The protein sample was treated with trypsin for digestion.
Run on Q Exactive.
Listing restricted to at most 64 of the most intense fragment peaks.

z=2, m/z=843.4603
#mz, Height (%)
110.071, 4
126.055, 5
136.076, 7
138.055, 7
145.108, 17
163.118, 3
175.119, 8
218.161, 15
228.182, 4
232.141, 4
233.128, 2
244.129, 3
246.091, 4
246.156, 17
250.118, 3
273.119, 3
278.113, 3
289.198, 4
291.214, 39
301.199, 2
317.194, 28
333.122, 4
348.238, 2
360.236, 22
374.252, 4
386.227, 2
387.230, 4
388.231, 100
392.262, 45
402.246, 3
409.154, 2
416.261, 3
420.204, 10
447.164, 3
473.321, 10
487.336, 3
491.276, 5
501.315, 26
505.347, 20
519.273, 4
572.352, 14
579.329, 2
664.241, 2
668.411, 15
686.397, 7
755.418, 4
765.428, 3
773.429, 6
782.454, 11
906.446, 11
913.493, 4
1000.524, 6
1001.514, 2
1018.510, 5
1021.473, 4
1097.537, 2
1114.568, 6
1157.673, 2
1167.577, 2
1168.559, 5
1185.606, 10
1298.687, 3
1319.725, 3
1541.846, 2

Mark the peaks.
388.231 b3+; 392.262 y2+; 291.214 y1+; 317.194 b2+; 501.315 b4+; 360.236 a3+; 505.347 y3+; 246.156 b1+; 145.108 cleaved tag; 218.161 a1+; 668.411 y4+; 572.352 b5+; 782.454 y5+; 1185.606 y9+; 473.321 a4+; 136.076 Imm-Y; 686.397 b6+; 773.429 b7+; 1114.568 y8+; 1000.524 y7+; 1018.510 b9+; 289.198 a2+; 913.493 y6+; 374.252 y2-H2O+; 333.122 NSM internal; 755.418 b7-H2O+; 246.091 MN internal; 250.118 NY-CO internal; 1298.687 y10+; 447.164 NSMN internal; 765.428 y5-NH3+; 278.113 NY internal; 487.336 y3-H2O+; 273.119 ANS internal; 409.154 MNY internal; 1097.537 y8-NH3+

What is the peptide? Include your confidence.
(+144.10)-TAAIANSMNYLTK(+144.10)
Est. probability: 99%

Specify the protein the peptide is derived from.
UDP-glucose:glycoprotein glucosyltransferase 1 (Uggt1, Q6P5E4), residues 732 to 744.

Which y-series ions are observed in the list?
y1, y2, y3, y4, y5, y6, y7, y8, y9 and y10.